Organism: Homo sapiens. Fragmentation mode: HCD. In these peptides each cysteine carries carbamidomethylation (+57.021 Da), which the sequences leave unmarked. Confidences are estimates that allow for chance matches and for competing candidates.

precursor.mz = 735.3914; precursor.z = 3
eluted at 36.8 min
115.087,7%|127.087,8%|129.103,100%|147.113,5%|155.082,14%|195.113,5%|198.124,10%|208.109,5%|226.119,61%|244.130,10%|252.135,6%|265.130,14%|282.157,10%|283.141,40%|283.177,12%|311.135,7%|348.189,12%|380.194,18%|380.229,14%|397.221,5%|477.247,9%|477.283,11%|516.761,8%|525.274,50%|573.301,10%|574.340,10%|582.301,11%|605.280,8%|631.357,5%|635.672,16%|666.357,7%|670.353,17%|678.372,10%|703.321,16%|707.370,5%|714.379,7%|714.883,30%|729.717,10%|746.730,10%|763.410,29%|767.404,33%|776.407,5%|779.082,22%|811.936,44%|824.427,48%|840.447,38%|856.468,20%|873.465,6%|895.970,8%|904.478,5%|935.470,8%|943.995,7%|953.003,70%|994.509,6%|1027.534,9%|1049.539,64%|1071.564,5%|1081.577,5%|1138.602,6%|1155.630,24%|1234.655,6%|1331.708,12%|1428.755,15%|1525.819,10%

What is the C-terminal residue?
Lysine, i.e. K.

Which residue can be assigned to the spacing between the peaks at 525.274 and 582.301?
Peak-to-peak difference 57.027; matches glycine (G), residue mass 57.021.

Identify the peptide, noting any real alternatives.
GNKPQGPPPPGKPQGPPPQGGSK
P(correct): 0.99

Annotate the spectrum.
y1 (147.113), y4 (348.189), y6 (573.301), y7 (670.353), y8 (767.404), y9 (824.427), y11 (1049.539), y13 (1234.655), y14 (1331.708), y14^2 (666.357), y15 (1428.755), y15^2 (714.883), y16 (1525.819), y16^2 (763.410), y17^2 (811.936), y18^2 (840.447), y19^2 (904.478), y20^2 (953.003), y20^3 (635.672), y21^3 (678.372), b4 (397.221), b5 (525.274), b6 (582.301), b8 (776.407), b9 (873.465), b11 (1027.534), b12 (1155.630), y1-18 (129.103), y11-17^2 (516.761), y19-17^2 (895.970), y20-18^2 (943.995), b3-18 (282.157), b3-17 (283.141), b4-17 (380.194), b10-17^2 (477.247), b12-17 (1138.602), p-17^3 (729.717), int. GP-28 (127.087), int. GP (155.082), int. PP (195.113), int. PQ-28 (198.124), int. PQ (226.119), int. GPP (252.135), int. PGK (283.177), int. PPGK (380.229), int. PPPGK (477.283)